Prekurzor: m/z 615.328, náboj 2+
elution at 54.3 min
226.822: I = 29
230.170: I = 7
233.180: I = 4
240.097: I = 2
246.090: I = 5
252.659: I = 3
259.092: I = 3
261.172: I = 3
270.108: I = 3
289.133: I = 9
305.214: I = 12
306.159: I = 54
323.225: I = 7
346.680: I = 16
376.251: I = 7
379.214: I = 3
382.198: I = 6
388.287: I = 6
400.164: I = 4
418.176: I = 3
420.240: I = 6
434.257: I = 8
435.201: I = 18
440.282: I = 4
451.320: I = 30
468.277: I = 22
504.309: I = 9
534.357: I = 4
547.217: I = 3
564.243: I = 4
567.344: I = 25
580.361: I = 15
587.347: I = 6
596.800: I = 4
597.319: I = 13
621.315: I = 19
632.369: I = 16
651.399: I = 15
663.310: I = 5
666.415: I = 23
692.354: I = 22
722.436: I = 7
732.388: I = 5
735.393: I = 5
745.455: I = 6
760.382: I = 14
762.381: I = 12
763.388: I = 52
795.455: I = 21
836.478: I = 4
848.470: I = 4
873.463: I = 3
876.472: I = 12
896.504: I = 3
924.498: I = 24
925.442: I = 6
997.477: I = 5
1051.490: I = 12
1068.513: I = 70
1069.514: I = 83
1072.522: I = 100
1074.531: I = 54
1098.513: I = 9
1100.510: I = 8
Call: [TMTpro]-YVVEEMR 99%
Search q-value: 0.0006
Protein: Phosphoglucosamine mutase (glmM, Q6MLS4)
Location: 321-327
Protein's organism: Bdellovibrio bacteriovorus
Order taken from the database: M6-R7
Interpreted peaks: 289.133 is y2-NH3, 305.214 is whole tag, 306.159 is y2, 418.176 is y3-NH3, 435.201 is y3, 440.282 is a1, 468.277 is b1, 547.217 is y4-NH3, 564.243 is y4, 567.344 is b2, 663.310 is y5, 666.415 is b3, 762.381 is y6, 795.455 is b4, 896.504 is a5, 924.498 is b5
Probably mixed in: [TMTpro]-DSNAAIMNAAEK[TMTpro], 3+, precursor 615.00. Ions: 451.320 is y1, 580.361 is y2, 621.315 is b3, 651.399 is y3, 692.354 is b4, 722.436 is y4, 763.388 is b5, 836.478 is y5, 876.472 is b6

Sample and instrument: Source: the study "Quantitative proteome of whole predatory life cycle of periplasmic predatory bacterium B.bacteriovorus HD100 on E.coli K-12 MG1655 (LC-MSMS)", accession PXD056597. This one is from Bdellovibrio bacteriovorus HD100. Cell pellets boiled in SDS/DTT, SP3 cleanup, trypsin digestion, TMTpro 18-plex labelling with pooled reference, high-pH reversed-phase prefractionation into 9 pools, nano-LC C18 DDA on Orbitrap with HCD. Experimental condition: strain: HD100 and K-12 MG1655; material: cell pellet; genotype: wild type; medium: Ca/HEPES buffer. For digestion, trypsin was used. Data acquired on Orbitrap Fusion Lumos.